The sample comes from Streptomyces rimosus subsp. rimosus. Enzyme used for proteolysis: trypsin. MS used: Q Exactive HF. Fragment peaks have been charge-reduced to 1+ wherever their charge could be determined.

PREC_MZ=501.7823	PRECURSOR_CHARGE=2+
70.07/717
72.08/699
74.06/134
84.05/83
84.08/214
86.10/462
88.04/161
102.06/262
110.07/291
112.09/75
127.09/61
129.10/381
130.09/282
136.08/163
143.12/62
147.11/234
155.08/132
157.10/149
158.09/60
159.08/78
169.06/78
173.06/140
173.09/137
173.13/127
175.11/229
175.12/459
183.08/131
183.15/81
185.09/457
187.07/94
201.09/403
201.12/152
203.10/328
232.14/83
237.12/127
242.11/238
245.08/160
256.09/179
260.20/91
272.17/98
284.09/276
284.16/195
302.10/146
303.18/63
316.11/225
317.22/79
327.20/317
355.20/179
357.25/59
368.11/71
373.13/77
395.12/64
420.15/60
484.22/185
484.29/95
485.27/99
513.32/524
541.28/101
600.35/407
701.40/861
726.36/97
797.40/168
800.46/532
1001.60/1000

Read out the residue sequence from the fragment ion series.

The 2+ precursor at m/z 501.7823 corresponds to a neutral mass of 1001.550 Da.

The y ions, taken from the C-terminus, build up from water plus a proton (19.018):
y1 175.12: +156.10 = R
y2 232.14: +57.02 = G
y3 303.18: +71.04 = A
y5 513.32: +210.14 = a gap that could be L/I + P
y6 600.35: +87.03 = S
y7 701.40: +101.05 = T
y8 800.46: +99.06 = V
From the last y ion up to MH+: 202.10 = a gap that could be A + M, or T + T

Together the steps give <gap 202.10>VTS<gap 210.14>AGR, with each open stretch written as its mass.

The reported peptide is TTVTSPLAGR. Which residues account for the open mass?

202.10 = TT (calculated 202.095)
210.14 = PL (calculated 210.137)
Calculated mass 1001.551 Da; observed 1001.550 Da.

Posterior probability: 99%
Interpreted peaks:
immonium P: 70.07
immonium V: 72.08
a1: 74.06
immonium L/I: 86.10
immonium R-NH3: 112.09
y1-NH3: 158.09
int(TV-CO): 173.13
a2: 175.11
y1: 175.12
b2-H2O: 185.09
int(TV): 201.12
b2: 203.10
y2: 232.14
b3-H2O: 284.16
y3: 303.18
y5: 513.32
y6: 600.35
y7: 701.40
y8: 800.46